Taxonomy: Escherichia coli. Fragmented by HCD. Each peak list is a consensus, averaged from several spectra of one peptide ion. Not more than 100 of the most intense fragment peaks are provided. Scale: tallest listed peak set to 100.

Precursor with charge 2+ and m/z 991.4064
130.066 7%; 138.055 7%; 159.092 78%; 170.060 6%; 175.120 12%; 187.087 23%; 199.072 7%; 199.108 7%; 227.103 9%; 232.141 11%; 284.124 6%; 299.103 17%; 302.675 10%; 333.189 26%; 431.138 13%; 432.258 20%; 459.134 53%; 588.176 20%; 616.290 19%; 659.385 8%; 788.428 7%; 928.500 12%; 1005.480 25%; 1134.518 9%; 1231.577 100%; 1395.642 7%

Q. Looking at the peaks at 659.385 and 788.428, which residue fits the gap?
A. Observed difference: 129.043. Matching residue: glutamate (E). Residue mass: 129.043.

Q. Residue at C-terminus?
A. Arginine [R].

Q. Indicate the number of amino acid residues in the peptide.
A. Its length is 16 residues.

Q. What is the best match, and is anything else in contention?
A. C(pyrocam)EWEYPEGC(cam)EQVVTGR
Confidence in the match: 0.99

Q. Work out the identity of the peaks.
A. 159.092 immonium W | 175.120 y1 | 199.108 internal PE-CO | 227.103 internal PE | 232.141 y2 | 284.124 internal PEG | 333.189 y3 | 431.138 a3 | 432.258 y4 | 459.134 b3 | 588.176 b4 | 616.290 y11(2+) | 659.385 y6 | 788.428 y7 | 1005.480 y9 | 1134.518 y10 | 1231.577 y11

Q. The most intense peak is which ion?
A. Peak m/z 1231.577 -> y11: the last 11 residues (PEGCEQVVTGR), charge 1+.

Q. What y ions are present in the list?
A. y1, y2, y3, y4, y6, y7, y9, y10 and y11.